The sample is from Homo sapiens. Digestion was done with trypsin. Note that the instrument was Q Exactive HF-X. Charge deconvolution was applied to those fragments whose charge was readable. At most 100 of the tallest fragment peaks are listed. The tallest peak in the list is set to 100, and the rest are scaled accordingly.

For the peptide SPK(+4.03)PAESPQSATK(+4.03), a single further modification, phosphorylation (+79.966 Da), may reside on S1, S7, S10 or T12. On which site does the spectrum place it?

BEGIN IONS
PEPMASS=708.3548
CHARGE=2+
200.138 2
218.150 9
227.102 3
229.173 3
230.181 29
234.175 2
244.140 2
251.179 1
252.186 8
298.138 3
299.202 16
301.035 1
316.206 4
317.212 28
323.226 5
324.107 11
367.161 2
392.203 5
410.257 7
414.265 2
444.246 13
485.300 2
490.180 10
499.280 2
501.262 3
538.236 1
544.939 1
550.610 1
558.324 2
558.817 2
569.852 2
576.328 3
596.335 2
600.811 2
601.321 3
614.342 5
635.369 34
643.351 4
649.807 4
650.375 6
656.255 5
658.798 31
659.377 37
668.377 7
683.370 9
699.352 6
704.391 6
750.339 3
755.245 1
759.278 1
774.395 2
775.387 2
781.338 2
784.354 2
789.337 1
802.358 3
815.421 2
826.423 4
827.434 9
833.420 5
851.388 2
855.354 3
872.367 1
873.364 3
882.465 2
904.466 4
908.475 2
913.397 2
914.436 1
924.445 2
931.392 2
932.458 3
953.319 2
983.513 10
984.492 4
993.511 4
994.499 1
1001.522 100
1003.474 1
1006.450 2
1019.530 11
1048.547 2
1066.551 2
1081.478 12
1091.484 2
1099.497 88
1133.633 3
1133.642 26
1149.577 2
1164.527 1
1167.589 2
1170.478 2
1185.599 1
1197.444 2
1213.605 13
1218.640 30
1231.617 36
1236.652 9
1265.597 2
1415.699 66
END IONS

Supporting ion data: y4 at 410.257, y6 at 635.369 and b9 at 1006.450. Fit: S7, not S10. On the basis of y2 at 252.186, y4 at 410.257 and y6 at 635.369, the site that fits is S7, not T12. There is a fit between b3 at 317.212, y10 at 1099.497 and y11 at 1231.617 and S7, and none between b3 at 317.212, y10 at 1099.497 and y11 at 1231.617 and S1. The modified site is S7, giving SPK(+4.03)PAES(+79.97)PQSATK(+4.03).

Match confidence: 99%
Annotated peaks: y2 at 252.186; y3 at 323.226; y4 at 410.257; y6 at 635.369; y7 at 802.358; y8 at 931.392; y10 at 1099.497; y11 at 1231.617; b3 at 317.212; b4 at 414.265; b5 at 485.300; b6 at 614.342; b7 at 781.338; b9 at 1006.450; b11 at 1164.527; b12 at 1265.597; y2-H2O at 234.175; y7-H3PO4 at 704.391; y7-H2O at 784.354; y8-H3PO4 at 833.420; y8-H2O at 913.397; y9-H3PO4 at 904.466; y10-H3PO4 at 1001.522; y10-H2O at 1081.478; y10-H3PO4 2+ at 501.262; y11-H3PO4 at 1133.642; y11-H2O at 1213.605; b3-H2O at 299.202; b6-H2O at 596.335; b7-H3PO4 at 683.370; b9-H3PO4 at 908.475; b10-H2O 2+ at 538.236; b11-H3PO4 at 1066.551; b12-H3PO4 at 1167.589; parent-H3PO4 2+ at 659.377; parent-H2O 2+ at 699.352; parent at 1415.699; int(PK(+4.03)) at 230.181; int(PAE) at 298.138